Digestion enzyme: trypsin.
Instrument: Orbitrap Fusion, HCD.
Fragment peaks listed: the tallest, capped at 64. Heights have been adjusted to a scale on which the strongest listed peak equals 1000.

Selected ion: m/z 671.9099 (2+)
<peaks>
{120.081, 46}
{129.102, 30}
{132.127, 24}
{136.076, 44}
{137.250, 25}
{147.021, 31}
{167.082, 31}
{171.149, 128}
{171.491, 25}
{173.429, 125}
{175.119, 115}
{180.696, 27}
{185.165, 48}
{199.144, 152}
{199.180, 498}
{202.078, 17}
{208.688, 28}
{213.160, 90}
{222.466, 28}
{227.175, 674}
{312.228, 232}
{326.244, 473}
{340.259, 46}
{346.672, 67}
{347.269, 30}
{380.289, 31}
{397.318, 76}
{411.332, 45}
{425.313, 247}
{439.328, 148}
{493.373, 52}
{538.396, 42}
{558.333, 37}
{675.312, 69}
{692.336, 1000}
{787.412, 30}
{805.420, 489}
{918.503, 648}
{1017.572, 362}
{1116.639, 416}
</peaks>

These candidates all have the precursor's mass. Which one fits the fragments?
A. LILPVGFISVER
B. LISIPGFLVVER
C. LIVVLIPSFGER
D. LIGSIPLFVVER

Candidate C. Matched b and y ions by option: 4 for A, 3 for B, 11 for C and 3 for D.

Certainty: 99%
Explained peaks: 692.34 (y6), 227.18 (b2), 918.50 (y8), 199.18 (a2), 805.42 (y7), 326.24 (b3), 1116.64 (y10), 1017.57 (y9), 425.31 (b4), 312.23 (IVV internal), 199.14 (VV internal), 171.15 (VV-CO internal), 175.12 (y1), 213.16 (IV internal), 397.32 (a4), 675.31 (y6-NH3), 346.67 (y6^2), 185.17 (IV-CO internal), 120.08 (imm F), 538.40 (b5), 787.41 (y7-H2O)